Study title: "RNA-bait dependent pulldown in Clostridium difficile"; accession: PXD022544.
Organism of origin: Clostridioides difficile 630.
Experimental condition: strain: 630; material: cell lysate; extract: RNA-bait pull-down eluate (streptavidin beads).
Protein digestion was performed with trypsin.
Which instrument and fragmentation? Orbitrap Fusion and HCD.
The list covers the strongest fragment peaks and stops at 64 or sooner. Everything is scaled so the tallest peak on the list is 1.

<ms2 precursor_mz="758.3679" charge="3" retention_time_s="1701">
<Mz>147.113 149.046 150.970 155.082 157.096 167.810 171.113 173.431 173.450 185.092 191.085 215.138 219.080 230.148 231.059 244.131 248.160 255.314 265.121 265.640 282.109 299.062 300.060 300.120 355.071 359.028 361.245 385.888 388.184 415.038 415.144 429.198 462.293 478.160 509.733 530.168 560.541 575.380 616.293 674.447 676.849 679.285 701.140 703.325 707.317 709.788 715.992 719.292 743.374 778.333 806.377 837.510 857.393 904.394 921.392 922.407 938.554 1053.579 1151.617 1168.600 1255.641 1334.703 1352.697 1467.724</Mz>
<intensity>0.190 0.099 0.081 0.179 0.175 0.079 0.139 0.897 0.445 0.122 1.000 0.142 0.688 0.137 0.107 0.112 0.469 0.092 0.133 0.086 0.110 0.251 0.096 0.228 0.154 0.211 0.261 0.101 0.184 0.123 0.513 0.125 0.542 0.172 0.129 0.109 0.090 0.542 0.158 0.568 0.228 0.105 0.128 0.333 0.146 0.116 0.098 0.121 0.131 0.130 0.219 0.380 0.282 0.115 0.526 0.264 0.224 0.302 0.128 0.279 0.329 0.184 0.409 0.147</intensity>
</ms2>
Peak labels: y1 +K (147.113) | y2 +T (248.160) | y3 +L (361.245) | y4 +T (462.293) | y5 +L (575.380) | y6 +V (674.447) | y7 +Y (837.510) | y8 +T (938.554) | y9 +D (1053.579) | y10 +D (1168.600) | y11 +S (1255.641) | y12 +P (1352.697) | y12^2+ (676.849) | y13 +D (1467.724) | b2 +M(+15.99)A (219.080) | b5 +SGD (478.160) | b8 +KTV (806.377) | b9 +D (921.392) | b10^2+ +P (509.733) | y2-H2O (230.148) | y12-H2O (1334.703) | b2-CH4SO (155.082) | b14-H2O^2+ (709.788) | a2 (191.085) | internal-PS-CO (157.096) | internal-PS (185.092) | internal-LT (215.138) | internal-DK (244.131) | internal-TY (265.121) | internal-DPS-H2O (282.109) | internal-DPS (300.120) | internal-SGDK (388.184) | internal-DPSD (415.144)
Best match: M(+15.99)ASGDKTVDPSDDTYVLTLTK
Match probability: 0.99
Modified residues: oxidation on M1
Calculated monoisotopic mass: 2272.0781 Da
Backbone bonds with an ion: 15 of 20
Organism: Clostridioides difficile
Precursor neutral mass: 2272.082 Da
Residues whose order the peaks leave open: M1-A2, S3-D5, K6-V8